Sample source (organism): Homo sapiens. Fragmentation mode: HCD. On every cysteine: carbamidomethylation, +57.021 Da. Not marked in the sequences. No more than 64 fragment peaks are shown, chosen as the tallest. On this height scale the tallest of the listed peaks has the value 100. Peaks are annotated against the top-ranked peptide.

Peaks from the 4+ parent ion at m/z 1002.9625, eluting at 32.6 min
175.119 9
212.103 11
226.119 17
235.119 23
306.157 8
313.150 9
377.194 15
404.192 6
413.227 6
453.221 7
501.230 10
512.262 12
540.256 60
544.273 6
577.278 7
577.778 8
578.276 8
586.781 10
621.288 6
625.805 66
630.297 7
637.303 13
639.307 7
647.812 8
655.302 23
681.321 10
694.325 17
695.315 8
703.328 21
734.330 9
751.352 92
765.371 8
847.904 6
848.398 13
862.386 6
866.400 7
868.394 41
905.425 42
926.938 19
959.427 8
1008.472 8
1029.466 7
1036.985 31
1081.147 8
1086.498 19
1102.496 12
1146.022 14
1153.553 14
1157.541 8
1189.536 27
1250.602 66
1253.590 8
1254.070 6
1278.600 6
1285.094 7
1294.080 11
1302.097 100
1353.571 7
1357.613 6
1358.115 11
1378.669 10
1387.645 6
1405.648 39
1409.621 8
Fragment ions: y_1+ at 175.119; y_3+ at 413.227; y_6+ at 765.371; y_9+ at 1153.553; y_9++ at 577.278; y_10+ at 1250.602; y_10++ at 625.805; y_11+ at 1378.669; y_14++ at 847.904; y_16++ at 926.938; y_17++ at 1008.472; y_18++ at 1036.985; y_19++ at 1102.496; y_20++ at 1146.022; y_21++ at 1189.536; y_23++ at 1302.097; y_23+++ at 868.394; y_25++ at 1409.621; y_30+++ at 1086.498; b_2+ at 235.119; b_3+ at 306.157; b_4+ at 377.194; b_5+ at 540.256; b_6+ at 637.303; b_7+ at 751.352; b_8+ at 848.398; b_9+ at 905.425; b_9++ at 453.221; b_13++ at 639.307; b_14+ at 1405.648; b_14++ at 703.328; y_11-NH3++ at 681.321; y_24-NH3++ at 1357.613; b_7-NH3+ at 734.330; b_12-H2O++ at 586.781; b_13-H2O++ at 630.297; b_14-H2O+ at 1387.645; b_14-H2O++ at 694.325; b_19-H2O++ at 959.427; a_5+ at 512.262; internal PN at 212.103; internal QP at 226.119; internal SQP at 313.150; internal PSTSQ at 501.230; y_9++ isotope at 577.778; y_9++ 2nd isotope at 578.276; y_24-NH3++ isotope at 1358.115
Interpretation: PHAAYPNPGPSTSQPQSSMGYSATSQQPPQYSHQTHR picked at isotope +1 [90%]
Share of listed intensity explained: 88%
Bond coverage: 24 of 36
Protein match: Cyclin-dependent kinase 8 (CDK8, P49336)
Measured neutral mass: 4007.821 Da (M+1 peak)
Residues whose order the peaks leave open: P1-H2, P10-T12, P15-Q16, S22-A23, T24-Q26, P29-Y31, S32-Q34, T35-H36